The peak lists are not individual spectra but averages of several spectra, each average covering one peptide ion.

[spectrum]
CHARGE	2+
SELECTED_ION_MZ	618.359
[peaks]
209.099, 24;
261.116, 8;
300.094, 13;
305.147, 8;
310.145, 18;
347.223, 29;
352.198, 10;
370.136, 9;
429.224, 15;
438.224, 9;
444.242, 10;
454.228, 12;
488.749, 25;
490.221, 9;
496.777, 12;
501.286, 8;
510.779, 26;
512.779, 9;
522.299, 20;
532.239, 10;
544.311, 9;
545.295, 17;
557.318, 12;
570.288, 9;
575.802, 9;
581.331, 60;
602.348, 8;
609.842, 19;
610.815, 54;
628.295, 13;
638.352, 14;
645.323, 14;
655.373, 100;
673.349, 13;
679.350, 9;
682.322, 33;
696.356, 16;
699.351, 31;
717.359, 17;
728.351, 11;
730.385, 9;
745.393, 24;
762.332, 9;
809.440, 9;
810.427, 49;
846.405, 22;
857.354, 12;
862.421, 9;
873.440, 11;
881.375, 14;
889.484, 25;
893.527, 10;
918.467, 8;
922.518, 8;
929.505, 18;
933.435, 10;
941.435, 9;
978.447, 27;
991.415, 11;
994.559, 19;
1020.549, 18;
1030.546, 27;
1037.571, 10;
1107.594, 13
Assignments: 347.22 = y3, 488.75 = b9^2, 545.30 = b10^2, 581.33 = y5, 609.84 = precursor-17^2, 638.35 = b6-17, 655.37 = b6, 696.36 = y6, 809.44 = y7, 889.48 = b8, 922.52 = y8, 1107.59 = y10
Suggested sequence: KANLLDPHSIK (99%)
PTMs: none; Monoisotopic mass: 1234.7034 Da; Residues whose order the peaks leave open: A2-N3, P7-H8

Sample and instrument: The sample comes from Zea mays. Fragmentation: CID.